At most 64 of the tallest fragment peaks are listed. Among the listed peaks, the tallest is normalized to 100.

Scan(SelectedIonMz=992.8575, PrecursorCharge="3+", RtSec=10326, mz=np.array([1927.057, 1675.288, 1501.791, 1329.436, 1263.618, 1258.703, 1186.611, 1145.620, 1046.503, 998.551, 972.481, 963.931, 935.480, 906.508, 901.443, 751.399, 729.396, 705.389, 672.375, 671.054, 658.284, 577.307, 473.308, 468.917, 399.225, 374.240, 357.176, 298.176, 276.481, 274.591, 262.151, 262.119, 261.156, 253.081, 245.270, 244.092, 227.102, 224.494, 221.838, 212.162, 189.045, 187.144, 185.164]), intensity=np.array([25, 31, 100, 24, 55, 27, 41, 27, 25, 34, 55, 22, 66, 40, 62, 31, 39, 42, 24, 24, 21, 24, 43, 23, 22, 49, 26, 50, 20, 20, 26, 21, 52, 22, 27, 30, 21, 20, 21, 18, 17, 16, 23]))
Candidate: TTLTLAGPKDFLAGDIVAQEGEFEVLNK 90%
Modified residues: none
Chemical formula: C134H214N32O44
Intensity explained: 45%
Backbone bonds with an ion: 9 of 27
Species: Chlorobaculum tepidum
Fragment assignments:
ion	m/z
internal AGD	244.092
y2+	261.156
b3-H2O+	298.176
internal LAGD	357.176
y3+	374.240
b4-H2O+	399.225
y4+	473.308
internal PKDFLA	672.375
b15++	751.399
y8+	935.480
b10+	998.551
b11+	1145.620
b12+	1258.703
y11+	1263.618
b15+	1501.791

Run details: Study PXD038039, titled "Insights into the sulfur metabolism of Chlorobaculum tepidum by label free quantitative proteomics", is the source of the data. The sample was taken from Chlorobaculum tepidum TLS. Conditions of this sample: material: whole cell lysate; time: 40 hours post incubation. The proteins underwent trypsin digestion. The fragments were produced by HCD.